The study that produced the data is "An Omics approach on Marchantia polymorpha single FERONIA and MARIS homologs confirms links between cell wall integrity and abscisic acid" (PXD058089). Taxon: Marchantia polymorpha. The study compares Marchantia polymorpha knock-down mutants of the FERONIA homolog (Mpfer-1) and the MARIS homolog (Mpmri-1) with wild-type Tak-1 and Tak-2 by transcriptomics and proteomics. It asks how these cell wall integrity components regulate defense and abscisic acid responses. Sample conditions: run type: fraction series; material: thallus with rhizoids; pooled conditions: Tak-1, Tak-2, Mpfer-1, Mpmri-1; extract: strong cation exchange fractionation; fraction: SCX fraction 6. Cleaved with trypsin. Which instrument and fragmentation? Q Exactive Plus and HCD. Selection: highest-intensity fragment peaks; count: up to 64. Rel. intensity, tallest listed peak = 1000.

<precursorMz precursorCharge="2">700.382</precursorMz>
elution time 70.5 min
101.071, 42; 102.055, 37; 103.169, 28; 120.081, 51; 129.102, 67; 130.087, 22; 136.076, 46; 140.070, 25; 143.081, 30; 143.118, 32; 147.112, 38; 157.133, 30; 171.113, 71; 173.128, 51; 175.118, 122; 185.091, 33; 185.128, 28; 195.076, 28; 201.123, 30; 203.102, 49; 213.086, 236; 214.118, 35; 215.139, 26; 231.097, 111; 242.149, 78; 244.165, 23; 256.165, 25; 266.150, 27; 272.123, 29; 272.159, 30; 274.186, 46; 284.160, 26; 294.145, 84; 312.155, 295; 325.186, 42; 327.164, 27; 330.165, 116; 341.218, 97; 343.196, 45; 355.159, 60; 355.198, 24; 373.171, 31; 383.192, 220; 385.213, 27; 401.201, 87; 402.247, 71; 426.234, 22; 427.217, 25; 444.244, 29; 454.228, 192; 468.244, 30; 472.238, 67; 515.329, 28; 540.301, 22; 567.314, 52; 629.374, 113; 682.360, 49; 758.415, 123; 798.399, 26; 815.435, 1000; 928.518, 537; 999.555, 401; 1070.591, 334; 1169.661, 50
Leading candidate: ETVAALGENIQVR, 99%
Elemental formula: C59H102N18O21; Intensity explained: 83%; Backbone bonds with an ion: 11 of 12; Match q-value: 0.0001; Residues whose order the peaks leave open: E1-T2
Ion assignments: y7 = 815.435, y8 = 928.518, y9 = 999.555, y10 = 1070.591, b3-H2O = 312.155, b2-H2O = 213.086, b4-H2O = 383.192, b5-H2O = 454.228, y6 = 758.415, y1 = 175.118, b3 = 330.165, y5 = 629.374, b2 = 231.097, int(IQV) = 341.218, b4 = 401.201, int(IQ) = 242.149, int(VA) = 171.113, y3 = 402.247, b5 = 472.238, b6-H2O = 567.314, int(TV-CO) = 173.128, y11 = 1169.661, a2 = 203.102, y2 = 274.186, int(TVAA) = 343.196, imm. Q = 101.071, a1 = 102.055, int(VA-CO) = 143.118, int(AL-CO) = 157.133, int(TV) = 201.123, int(TVA) = 272.159, int(AA) = 143.081, a5 = 444.244, y4 = 515.329, int(AL) = 185.128, int(AAL) = 256.165